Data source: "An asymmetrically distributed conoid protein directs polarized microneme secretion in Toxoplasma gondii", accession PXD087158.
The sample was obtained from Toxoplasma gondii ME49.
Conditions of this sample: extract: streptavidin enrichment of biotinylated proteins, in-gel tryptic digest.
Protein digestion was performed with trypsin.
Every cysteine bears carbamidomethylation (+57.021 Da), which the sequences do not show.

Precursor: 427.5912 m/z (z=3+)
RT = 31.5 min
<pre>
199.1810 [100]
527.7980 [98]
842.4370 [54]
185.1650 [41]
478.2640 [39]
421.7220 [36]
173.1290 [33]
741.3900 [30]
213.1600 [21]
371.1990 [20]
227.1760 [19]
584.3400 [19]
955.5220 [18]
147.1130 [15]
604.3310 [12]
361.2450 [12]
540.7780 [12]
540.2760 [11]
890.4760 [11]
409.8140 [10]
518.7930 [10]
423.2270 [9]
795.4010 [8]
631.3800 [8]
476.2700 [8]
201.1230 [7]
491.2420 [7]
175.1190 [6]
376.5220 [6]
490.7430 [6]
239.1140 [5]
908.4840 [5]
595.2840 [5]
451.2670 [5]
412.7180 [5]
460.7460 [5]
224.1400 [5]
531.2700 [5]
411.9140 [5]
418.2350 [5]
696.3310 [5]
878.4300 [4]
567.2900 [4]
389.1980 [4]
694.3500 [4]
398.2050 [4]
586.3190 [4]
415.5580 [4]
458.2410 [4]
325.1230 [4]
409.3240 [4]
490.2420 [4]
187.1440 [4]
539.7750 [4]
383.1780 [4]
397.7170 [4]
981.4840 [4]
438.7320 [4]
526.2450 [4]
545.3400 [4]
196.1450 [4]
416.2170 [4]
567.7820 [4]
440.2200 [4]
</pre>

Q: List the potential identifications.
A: LIVLTHQDTIK - 99%

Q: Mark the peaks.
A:
* 147.1130 = y1+
* 185.1650 = internal IV-CO
* 199.1810 = a2+
* 213.1600 = internal IV
* 227.1760 = b2+
* 239.1140 = internal TH
* 361.2450 = y3+
* 371.1990 = y6++
* 412.7180 = y7-H2O++
* 421.7220 = y7++
* 451.2670 = internal VLTH
* 476.2700 = y4+
* 478.2640 = y8++
* 518.7930 = y9-H2O++
* 527.7980 = y9++
* 584.3400 = y10++
* 586.3190 = y5-H2O+
* 604.3310 = y5+
* 741.3900 = y6+
* 842.4370 = y7+
* 955.5220 = y8+

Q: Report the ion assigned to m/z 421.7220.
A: Peak at m/z 421.7220, assigned y7++: the last 7 residues (THQDTIK), charge 2+.

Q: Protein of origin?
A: Uncharacterized protein (TGME49_266080, S8EZ69), residues 611 to 621.

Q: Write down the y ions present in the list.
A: y1, y3, y4, y5, y6, y7, y8, y9 and y10.

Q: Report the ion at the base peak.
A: The identity of the m/z 199.1810 peak is a2+: the first 2 residues (LI), charge 1+, minus CO.